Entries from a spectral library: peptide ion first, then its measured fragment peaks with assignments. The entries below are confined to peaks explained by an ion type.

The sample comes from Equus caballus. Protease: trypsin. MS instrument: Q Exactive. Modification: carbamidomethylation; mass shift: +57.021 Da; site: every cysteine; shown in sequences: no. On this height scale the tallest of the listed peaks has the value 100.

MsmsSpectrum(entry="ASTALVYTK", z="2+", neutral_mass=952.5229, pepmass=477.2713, ms2={129.10: (73, "y1-H2O+"), 130.09: (45, "y1-NH3+"), 131.08: (66, "a2+"), 136.08: (68, "immonium Y"), 145.10: (49, "internal TA-CO"), 147.11: (77, "y1+"), 155.08: (20, "internal TA-H2O"), 157.13: (12, "internal AL-CO"), 159.08: (36, "b2+"), 161.09: (8, "internal ST-CO"), 171.08: (19, "internal ST-H2O"), 173.09: (35, "internal TA"), 185.13: (28, "internal AL"), 185.17: (18, "internal LV-CO"), 189.09: (11, "internal ST"), 213.16: (17, "internal LV"), 230.15: (22, "y2-H2O+"), 235.14: (5, "internal VY-CO"), 237.12: (98, "internal YT-CO"), 242.11: (47, "b3-H2O+"), 248.16: (87, "y2+"), 260.12: (10, "b3+"), 263.14: (13, "internal VY"), 265.12: (31, "internal YT"), 268.17: (16, "internal TAL-H2O"), 284.20: (23, "internal ALV"), 286.18: (34, "internal TAL"), 313.15: (12, "b4-H2O+"), 364.19: (8, "internal VYT"), 376.22: (8, "internal LVY"), 393.21: (14, "y3-H2O+"), 411.22: (100, "y3+"), 510.29: (60, "y4+"), 623.38: (61, "y5+"), 694.41: (43, "y6+"), 795.46: (16, "y7+")})
ID confidence: 0.99

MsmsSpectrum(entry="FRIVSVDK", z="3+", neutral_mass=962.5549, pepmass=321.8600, ms2={101.11: (3, "immonium K"), 112.09: (6, "immonium R-NH3"), 120.08: (87, "immonium F"), 129.10: (100, "y1-H2O+"), 130.09: (40, "y1-NH3+"), 147.11: (54, "y1+"), 159.11: (40, "internal VS-CO"), 169.10: (4, "internal VS-H2O"), 187.11: (15, "internal VS"), 244.13: (11, "y2-H2O+"), 245.11: (8, "y2-NH3+"), 262.14: (68, "y2+"), 287.15: (90, "b2-NH3+"), 304.18: (89, "b2+"), 361.21: (9, "y3+"), 389.27: (19, "a3+"), 417.26: (25, "b3+"), 448.24: (26, "y4+"), 488.34: (7, "a4+"), 516.33: (5, "b4+")})
ID confidence: 0.99